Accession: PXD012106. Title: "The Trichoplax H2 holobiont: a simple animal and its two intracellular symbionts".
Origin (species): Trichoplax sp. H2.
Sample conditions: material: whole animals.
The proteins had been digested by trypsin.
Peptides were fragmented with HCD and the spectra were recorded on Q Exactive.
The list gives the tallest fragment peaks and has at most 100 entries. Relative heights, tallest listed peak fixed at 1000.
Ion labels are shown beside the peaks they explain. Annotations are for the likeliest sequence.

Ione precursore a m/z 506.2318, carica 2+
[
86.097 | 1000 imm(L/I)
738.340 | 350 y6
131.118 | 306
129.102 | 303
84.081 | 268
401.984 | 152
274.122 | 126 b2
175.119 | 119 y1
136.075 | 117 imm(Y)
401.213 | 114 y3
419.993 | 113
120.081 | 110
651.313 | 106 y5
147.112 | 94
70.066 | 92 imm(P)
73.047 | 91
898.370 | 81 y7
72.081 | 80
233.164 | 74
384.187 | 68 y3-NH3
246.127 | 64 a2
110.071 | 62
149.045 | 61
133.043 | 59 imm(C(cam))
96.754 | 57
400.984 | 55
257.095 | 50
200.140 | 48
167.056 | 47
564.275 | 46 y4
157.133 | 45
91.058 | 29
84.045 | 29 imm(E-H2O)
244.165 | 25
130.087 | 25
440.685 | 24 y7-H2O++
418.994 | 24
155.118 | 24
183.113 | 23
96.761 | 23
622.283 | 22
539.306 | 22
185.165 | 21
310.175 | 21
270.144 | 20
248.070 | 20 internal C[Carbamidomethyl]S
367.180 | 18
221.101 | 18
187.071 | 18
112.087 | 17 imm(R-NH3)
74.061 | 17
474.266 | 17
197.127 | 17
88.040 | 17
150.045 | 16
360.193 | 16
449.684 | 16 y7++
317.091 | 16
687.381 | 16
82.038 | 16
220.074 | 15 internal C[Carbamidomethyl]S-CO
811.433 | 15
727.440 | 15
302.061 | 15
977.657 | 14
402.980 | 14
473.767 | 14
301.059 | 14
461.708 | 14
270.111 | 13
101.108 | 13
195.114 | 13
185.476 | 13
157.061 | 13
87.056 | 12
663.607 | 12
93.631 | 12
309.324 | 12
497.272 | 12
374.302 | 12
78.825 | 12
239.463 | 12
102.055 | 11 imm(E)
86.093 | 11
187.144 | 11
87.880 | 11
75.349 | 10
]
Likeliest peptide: IC[Carbamidomethyl]SSYPER - 0.99
Matched intensity: 47% | Bonds covered: 6 of 7 | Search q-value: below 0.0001 | Neutral mass: 1010.449 Da | Stretches of unproven order: P6-E7